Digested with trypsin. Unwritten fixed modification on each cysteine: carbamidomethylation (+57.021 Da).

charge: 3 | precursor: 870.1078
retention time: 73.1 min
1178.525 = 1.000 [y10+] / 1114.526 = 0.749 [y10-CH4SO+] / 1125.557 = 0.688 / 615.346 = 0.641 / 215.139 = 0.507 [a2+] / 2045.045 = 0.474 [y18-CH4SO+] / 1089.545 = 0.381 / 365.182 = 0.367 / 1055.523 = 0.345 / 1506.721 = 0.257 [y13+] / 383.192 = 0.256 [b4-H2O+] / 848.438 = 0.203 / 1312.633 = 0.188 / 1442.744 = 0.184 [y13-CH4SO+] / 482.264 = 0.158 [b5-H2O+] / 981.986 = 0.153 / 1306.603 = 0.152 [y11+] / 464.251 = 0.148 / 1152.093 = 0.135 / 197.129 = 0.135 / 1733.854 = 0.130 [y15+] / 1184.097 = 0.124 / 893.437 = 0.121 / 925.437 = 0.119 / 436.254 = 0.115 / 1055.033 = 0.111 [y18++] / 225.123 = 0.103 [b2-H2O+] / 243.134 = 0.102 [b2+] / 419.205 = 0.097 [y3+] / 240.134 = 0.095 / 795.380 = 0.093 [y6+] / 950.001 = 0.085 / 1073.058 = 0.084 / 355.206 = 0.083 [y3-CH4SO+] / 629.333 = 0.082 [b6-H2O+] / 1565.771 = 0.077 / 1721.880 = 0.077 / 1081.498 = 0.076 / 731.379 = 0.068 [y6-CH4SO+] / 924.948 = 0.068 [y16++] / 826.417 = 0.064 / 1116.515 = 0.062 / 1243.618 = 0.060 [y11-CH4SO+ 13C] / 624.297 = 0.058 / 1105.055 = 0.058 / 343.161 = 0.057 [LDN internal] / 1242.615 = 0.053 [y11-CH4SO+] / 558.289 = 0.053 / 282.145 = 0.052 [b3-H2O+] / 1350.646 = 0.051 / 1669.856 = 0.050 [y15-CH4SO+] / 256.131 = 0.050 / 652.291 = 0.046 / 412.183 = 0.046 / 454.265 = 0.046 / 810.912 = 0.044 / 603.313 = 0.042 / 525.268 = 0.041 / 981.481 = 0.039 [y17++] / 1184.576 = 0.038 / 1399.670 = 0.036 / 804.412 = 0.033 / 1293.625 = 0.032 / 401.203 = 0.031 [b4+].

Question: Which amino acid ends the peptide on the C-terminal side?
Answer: Arginine, i.e. R.

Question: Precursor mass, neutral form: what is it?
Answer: Subtract 1.00728 from the m/z and multiply the result by 3: 2607.302 Da.

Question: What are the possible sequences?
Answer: EIGTVFLDNISLKPGNDNVYPM[+15.9949]R
Probability correct: 99%
Probably co-isolated: ATPASPVSEVMFNFSR/2 at m/z 870.42, with b6+ 525.268, y9+ 1116.515, y11+ 1312.633, y12+ 1399.670